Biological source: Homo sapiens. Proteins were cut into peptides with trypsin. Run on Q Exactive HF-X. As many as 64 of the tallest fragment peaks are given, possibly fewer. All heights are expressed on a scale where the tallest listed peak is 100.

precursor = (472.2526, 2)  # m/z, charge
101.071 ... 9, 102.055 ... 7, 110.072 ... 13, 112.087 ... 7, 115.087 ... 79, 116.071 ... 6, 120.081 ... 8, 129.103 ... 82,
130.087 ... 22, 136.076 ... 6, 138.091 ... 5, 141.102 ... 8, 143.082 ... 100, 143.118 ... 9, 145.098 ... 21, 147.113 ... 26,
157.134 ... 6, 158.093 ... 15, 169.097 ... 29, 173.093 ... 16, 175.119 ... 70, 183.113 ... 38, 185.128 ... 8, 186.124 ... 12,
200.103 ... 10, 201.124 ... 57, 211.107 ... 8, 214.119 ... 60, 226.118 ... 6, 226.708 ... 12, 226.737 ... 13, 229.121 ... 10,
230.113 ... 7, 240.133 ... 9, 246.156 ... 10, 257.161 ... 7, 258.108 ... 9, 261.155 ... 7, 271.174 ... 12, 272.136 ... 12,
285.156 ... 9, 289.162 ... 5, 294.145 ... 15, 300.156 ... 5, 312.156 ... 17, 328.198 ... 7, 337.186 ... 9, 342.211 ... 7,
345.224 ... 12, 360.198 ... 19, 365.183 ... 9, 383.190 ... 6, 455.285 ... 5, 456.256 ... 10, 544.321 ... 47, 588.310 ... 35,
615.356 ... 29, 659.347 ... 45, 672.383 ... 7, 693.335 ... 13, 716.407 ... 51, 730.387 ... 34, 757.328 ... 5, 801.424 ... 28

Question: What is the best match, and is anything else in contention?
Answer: AAAAADLANR (0.99)

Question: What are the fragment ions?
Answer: 143.082 [b_2+], 115.087 [a_2+], 175.119 [y_1+], 214.119 [b_3+], 659.347 [y_6+], 588.310 [y_5+], 730.387 [y_7+], 801.424 [y_8+], 360.198 [y_3+], 158.093 [y_1-NH3+], 186.124 [a_3+], 272.136 [y_2-NH3+], 456.256 [y_4-NH3+], 285.156 [b_4+], 258.108 [int(AAD)], 185.128 [int(LA)], 112.087 [imm(R-NH3)], 257.161 [a_4+], 157.134 [int(LA-CO)], 289.162 [y_2+], 300.156 [int(ADL)]

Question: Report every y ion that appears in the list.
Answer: y1, y2, y3, y5, y6, y7 and y8.

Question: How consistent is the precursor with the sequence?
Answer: theoretical_mz=472.2514; error=+2.5 ppm.

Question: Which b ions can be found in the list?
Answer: b2, b3 and b4.

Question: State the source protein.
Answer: ATP-dependent clpX-like chaperone, mitochondrial (CLPX, O76031), residues 453 to 462.